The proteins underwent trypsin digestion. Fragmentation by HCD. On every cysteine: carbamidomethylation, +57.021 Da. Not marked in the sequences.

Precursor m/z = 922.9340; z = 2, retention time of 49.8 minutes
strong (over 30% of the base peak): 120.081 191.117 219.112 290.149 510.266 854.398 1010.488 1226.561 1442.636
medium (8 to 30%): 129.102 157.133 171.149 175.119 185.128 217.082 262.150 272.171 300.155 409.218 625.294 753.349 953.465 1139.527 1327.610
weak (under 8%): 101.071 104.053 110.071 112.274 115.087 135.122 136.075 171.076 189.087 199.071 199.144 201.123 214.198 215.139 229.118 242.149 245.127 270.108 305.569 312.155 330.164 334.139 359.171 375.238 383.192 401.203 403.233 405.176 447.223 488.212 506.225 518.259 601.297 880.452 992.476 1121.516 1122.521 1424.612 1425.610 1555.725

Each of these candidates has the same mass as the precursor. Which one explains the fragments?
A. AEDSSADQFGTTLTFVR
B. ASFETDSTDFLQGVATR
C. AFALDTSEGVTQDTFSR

C
b and y ion matches: 2 for A, 1 for B and 18 for C.

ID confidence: 99%
Interpreted peaks: 101.071 = immonium Q | 120.081 = immonium F | 157.133 = internal AL-CO | 171.076 = internal TS-H2O | 175.119 = y1 | 185.128 = internal AL | 189.087 = internal TS | 191.117 = a2 | 199.071 = internal DT-H2O | 201.123 = internal VT | 217.082 = internal DT | 219.112 = b2 | 229.118 = internal LD | 245.127 = y2-NH3 | 262.150 = y2 | 290.149 = b3 | 300.155 = internal ALD | 312.155 = internal LDT-H2O | 330.164 = internal LDT | 375.238 = a4 | 401.203 = internal ALDT | 403.233 = b4 | 409.218 = y3 | 447.223 = internal FALD | 510.266 = y4 | 518.259 = b5 | 601.297 = b6-H2O | 625.294 = y5 | 753.349 = y6 | 854.398 = y7 | 953.465 = y8 | 992.476 = y9-H2O | 1010.488 = y9 | 1121.516 = y10-H2O | 1122.521 = y10-H2O M+1 | 1139.527 = y10 | 1226.561 = y11 | 1327.610 = y12 | 1425.610 = y13-NH3 | 1442.636 = y13 | 1555.725 = y14